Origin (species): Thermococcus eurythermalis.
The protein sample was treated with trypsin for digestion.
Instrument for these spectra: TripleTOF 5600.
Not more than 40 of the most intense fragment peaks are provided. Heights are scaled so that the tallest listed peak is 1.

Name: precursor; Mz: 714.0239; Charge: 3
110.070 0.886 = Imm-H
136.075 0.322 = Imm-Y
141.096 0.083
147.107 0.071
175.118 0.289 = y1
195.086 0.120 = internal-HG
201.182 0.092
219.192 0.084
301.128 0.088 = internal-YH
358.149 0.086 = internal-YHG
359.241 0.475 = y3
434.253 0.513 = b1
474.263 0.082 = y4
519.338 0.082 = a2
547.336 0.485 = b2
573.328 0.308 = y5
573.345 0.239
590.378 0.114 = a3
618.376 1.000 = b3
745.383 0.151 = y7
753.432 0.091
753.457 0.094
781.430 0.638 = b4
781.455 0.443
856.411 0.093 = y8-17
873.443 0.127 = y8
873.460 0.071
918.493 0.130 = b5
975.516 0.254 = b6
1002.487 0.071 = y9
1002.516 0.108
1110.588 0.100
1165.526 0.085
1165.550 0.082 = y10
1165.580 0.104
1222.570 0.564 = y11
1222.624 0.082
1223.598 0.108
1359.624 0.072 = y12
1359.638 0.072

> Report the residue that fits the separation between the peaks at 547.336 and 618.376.
The residue matching the gap of 71.040 is alanine (A), residue mass 71.037.

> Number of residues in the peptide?
Residue count: 16.

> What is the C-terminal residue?
It is arginine (R).

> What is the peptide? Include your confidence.
[+304.2054]-ELAYHGYEQGDVDALR
ID confidence: high, 99%

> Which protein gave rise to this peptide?
L-aspartate oxidase (TEU_00795, A0A097QR92), residues 373 to 388.